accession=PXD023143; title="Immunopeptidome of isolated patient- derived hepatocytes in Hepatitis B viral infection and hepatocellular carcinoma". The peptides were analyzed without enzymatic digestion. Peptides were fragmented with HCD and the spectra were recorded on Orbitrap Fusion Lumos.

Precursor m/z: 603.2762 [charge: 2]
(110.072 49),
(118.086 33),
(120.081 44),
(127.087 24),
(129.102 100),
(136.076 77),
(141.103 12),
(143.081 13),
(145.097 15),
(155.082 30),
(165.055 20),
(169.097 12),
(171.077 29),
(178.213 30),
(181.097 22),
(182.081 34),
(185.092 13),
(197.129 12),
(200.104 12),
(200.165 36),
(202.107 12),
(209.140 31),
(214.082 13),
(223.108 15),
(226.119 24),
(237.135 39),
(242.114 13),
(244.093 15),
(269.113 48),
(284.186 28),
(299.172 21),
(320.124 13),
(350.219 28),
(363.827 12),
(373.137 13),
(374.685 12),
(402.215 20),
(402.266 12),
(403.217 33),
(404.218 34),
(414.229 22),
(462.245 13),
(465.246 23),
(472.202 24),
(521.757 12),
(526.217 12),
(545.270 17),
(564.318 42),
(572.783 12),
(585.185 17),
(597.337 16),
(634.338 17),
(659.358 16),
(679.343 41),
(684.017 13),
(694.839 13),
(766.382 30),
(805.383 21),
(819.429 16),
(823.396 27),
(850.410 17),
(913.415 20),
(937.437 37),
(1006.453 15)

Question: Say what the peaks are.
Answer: 182.08 = y1 +Y, 269.11 = y2 +S, 237.14 = b2 +HV, 350.22 = b3 +I, 465.25 = b4 +D, 564.32 = b5 +V, 679.34 = b6 +D, 766.38 = b7 +S, 823.40 = b8 +G, 937.44 = b9 +N, 374.69 = b7-H2O²⁺, 805.38 = b8-H2O, 1006.45 = b10-H2O, 209.14 = a2, 110.07 = imm. H, 136.08 = imm. Y

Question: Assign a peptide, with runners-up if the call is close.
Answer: HVIDVDSGNSY
Probability correct: 0.99

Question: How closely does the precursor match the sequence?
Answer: theoretical_mz=603.2753; error=+1.5 ppm.